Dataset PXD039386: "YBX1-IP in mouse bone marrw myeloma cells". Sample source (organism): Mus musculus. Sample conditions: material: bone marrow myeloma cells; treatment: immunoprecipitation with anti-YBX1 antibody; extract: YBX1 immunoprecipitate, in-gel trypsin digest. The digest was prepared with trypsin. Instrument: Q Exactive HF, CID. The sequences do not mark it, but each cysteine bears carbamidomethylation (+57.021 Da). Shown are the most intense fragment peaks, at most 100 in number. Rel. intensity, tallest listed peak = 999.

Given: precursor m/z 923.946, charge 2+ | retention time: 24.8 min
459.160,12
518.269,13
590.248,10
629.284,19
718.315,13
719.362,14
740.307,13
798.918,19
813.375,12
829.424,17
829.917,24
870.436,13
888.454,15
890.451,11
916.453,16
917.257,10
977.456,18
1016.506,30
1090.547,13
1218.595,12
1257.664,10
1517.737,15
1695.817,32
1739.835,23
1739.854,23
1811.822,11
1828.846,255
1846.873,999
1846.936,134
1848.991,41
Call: EAEM[Oxidation]IQLQEELAAAER (90%)
Modifications: oxidation on M4 | Formula: C76H127N21O30S | Intensity explained: 7% | Protein: Myosin-9 (Myh9, Q8VDD5)
Assignments: 888.454 [y8]; 1016.506 [y9 +Q]; 1257.664 [y11 +QL]; 1517.737 [y13 +M[Oxidation]I]; 590.248 [b5]; 718.315 [b6 +Q]; 870.436 [y8-H2O]; 459.160 [b4-H2O]; 813.375 [b7-H2O]